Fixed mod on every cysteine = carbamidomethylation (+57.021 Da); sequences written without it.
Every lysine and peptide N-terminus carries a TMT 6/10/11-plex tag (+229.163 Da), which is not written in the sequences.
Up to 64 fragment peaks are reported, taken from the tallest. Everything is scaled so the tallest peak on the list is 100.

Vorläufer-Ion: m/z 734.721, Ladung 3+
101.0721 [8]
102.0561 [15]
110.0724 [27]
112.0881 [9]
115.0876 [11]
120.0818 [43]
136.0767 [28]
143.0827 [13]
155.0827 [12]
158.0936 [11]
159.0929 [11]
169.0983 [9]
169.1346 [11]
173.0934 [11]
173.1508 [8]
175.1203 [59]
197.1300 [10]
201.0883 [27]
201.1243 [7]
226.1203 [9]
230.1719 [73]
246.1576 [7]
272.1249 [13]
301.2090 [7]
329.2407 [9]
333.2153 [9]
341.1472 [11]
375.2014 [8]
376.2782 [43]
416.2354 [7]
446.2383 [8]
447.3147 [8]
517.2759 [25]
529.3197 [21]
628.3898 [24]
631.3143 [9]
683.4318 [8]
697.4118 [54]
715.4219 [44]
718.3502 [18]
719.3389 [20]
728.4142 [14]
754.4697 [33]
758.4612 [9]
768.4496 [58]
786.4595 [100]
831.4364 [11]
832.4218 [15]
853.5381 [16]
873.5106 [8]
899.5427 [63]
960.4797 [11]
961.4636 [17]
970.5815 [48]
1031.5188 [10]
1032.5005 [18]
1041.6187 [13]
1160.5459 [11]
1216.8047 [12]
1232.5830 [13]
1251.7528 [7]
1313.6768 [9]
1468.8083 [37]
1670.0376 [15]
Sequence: GELVSAIAAEAELSN[Deamidated]AAAER (confidence 65%)
Labelled peaks: 102.06 -> Imm-E, 112.09 -> Imm-R-NH3, 115.09 -> int(AA-CO), 143.08 -> int(AA), 158.09 -> y_1-NH3, 173.09 -> int(AE-CO), 175.12 -> y_1, 201.09 -> int(AE), 201.12 -> int(LS), 230.17 -> whole tag, 272.12 -> int(AAE), 375.20 -> y_3, 416.24 -> b_2, 446.24 -> y_4, 517.28 -> y_5, 529.32 -> b_3, 628.39 -> b_4, 697.41 -> b_5-H2O, 715.42 -> b_5, 719.34 -> y_7, 758.46 -> a_6, 768.45 -> b_6-H2O, 786.46 -> b_6, 832.42 -> y_8, 899.54 -> b_7, 961.46 -> y_9, 970.58 -> b_8, 1032.50 -> y_10, 1041.62 -> b_9, 1232.58 -> y_12

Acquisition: organism=Cupriavidus necator H16. Conditions of this sample: strain: H16; material: cells. Digestion enzyme: trypsin. These spectra were measured on Q Exactive. Multiply charged fragments may be listed at their singly charged m/z, since the data were charge-deconvoluted.